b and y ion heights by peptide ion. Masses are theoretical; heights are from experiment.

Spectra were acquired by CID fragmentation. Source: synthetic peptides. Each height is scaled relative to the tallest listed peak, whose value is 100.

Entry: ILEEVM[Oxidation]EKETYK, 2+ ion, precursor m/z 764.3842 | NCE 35
{227.18, 8} "b2"
{310.18, 6} "y2"
{356.22, 11} "b3"
{399.21, 4} "y6^2"
{411.22, 22} "y3"
{472.72, 20} "y7^2"
{485.26, 10} "b4"
{522.26, 28} "y8^2"
{540.27, 25} "y4"
{559.28, 5} "b9^2"
{584.33, 21} "b5"
{586.78, 68} "y9^2"
{609.80, 9} "b10^2"
{651.30, 100} "y10^2"
{668.36, 36} "y5"
{691.33, 42} "b11^2"
{707.84, 76} "y11^2"
{731.36, 22} "b6"
{797.40, 21} "y6"
{860.41, 15} "b7"
{944.44, 35} "y7"
{988.50, 13} "b8"
{1043.51, 32} "y8"
{1117.54, 23} "b9"
{1172.55, 24} "y9"
{1218.59, 12} "b10"
{1301.59, 28} "y10"
{1381.66, 11} "b11"

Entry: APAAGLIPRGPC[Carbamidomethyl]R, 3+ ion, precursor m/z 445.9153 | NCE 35
{169.10, 6} "b2"
{240.13, 6} "b3"
{311.17, 5} "b4"
{371.69, 4} "y6^2"
{424.26, 1} "b9^2"
{428.23, 9} "y7^2"
{484.78, 5} "y8^2"
{513.29, 47} "y9^2"
{548.81, 37} "y10^2"
{584.32, 100} "y11^2"
{632.85, 10} "y12^2"

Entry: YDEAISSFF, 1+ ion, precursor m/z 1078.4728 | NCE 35
{408.14, 4} "b3"
{479.18, 15} "b4"
{487.22, 3} "y4"
{592.26, 30} "b5"
{600.30, 16} "y5"
{671.34, 3} "y6"
{679.29, 12} "b6"
{766.33, 24} "b7"
{800.38, 26} "y7"
{913.39, 100} "b8"

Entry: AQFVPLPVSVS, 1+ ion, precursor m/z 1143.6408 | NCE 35
{347.17, 1} "b3"
{446.24, 3} "b4"
{488.27, 34} "y5"
{543.29, 2} "b5"
{656.38, 21} "b6"
{698.41, 100} "y7"
{753.43, 3} "b7"
{797.48, 12} "y8"
{852.50, 27} "b8"
{939.53, 18} "b9"
{944.55, 9} "y9"
{1038.60, 85} "b10"

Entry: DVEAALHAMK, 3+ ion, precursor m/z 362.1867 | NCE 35
{215.10, 15} "b2"
{335.69, 2} "y6^2"
{344.15, 2} "b3"
{371.21, 10} "y7^2"
{435.73, 100} "y8^2"

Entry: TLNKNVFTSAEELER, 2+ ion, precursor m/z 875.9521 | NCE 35
{304.16, 2} "y2"
{329.18, 2} "b3"
{417.25, 6} "y3"
{457.28, 7} "b4"
{546.29, 9} "y4"
{571.32, 12} "b5"
{590.80, 1} "y10^2"
{603.31, 3} "b11^2"
{670.39, 24} "b6"
{675.33, 8} "y5"
{711.86, 11} "y12^2"
{746.37, 12} "y6"
{768.89, 49} "y13^2"
{817.46, 13} "b7"
{825.43, 3} "y14^2"
{833.40, 28} "y7"
{918.50, 6} "b8"
{934.45, 39} "y8"
{1005.54, 3} "b9"
{1076.57, 3} "b10"
{1081.52, 100} "y9"
{1180.58, 46} "y10"
{1205.62, 4} "b11"
{1294.63, 71} "y11"
{1334.66, 3} "b12"
{1422.72, 4} "y12"
{1447.74, 2} "b13"
{1536.77, 3} "y13"
{1576.79, 5} "b14"

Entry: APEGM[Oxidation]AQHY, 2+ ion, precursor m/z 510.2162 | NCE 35
{169.10, 5} "b2"
{182.08, 3} "y1"
{298.14, 5} "b3"
{319.14, 11} "y2"
{355.16, 2} "b4"
{419.68, 32} "b8^2"
{426.17, 2} "y7^2"
{447.20, 5} "y3"
{474.70, 100} "y8^2"
{502.20, 30} "b5"
{518.24, 5} "y4"
{573.23, 3} "b6"
{665.27, 3} "y5"
{701.29, 5} "b7"
{722.29, 18} "y6"
{838.35, 6} "b8"
{851.34, 17} "y7"

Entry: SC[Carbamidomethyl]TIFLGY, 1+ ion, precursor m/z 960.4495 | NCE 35
{349.12, 3} "b3"
{352.19, 1} "y3"
{462.20, 8} "b4"
{499.26, 25} "y4"
{609.27, 33} "b5"
{612.34, 8} "y5"
{713.39, 8} "y6"
{722.35, 100} "b6"
{779.38, 63} "b7"

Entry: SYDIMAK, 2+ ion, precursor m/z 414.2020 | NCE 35
{147.11, 1} "y1"
{218.15, 2} "y2"
{251.10, 27} "b2"
{349.19, 4} "y3"
{366.13, 7} "b3"
{370.69, 2} "y6^2"
{462.27, 7} "y4"
{479.21, 2} "b4"
{577.30, 100} "y5"
{610.25, 1} "b5"
{681.29, 1} "b6"
{740.36, 2} "y6"